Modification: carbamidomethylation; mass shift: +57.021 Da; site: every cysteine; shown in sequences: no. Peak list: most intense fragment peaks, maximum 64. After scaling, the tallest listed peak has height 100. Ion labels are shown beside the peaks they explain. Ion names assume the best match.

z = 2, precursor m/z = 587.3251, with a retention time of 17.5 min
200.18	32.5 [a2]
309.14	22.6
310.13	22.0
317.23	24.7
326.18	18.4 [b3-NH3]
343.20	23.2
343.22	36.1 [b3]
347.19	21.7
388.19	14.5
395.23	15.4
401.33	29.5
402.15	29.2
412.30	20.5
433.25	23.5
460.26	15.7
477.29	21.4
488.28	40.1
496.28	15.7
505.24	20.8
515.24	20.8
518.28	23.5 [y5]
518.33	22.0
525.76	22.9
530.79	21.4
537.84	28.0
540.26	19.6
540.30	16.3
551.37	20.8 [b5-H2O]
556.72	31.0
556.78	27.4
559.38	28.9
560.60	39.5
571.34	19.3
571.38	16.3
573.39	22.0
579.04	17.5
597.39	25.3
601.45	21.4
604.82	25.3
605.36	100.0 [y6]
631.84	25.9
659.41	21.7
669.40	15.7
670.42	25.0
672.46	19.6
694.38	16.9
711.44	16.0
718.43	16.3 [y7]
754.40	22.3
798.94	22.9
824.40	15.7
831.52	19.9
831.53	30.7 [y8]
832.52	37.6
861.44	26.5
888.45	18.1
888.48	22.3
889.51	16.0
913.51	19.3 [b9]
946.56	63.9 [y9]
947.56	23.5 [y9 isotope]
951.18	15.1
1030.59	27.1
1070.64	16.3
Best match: NIDILSGSLNK (prob. 0.99)
Modifications: none; Molecular formula: C50H88N14O18; Error: -3.8 ppm; Matched intensity: 25%; Bond coverage: 6 of 10; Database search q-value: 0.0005; Protein match: Factor arrest protein 7 (FAR7, P43592); Organism: Saccharomyces cerevisiae

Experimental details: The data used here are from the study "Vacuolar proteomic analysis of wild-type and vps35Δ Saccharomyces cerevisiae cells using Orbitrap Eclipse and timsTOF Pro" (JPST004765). This one is from Saccharomyces cerevisiae. Sample details: strain: BY4741; material: isolated vacuoles; genotype: vps35 deletion; time: stationary phase. Digestion of the proteins employed trypsin. MS2 resolution: low (0.5 m/z tolerance).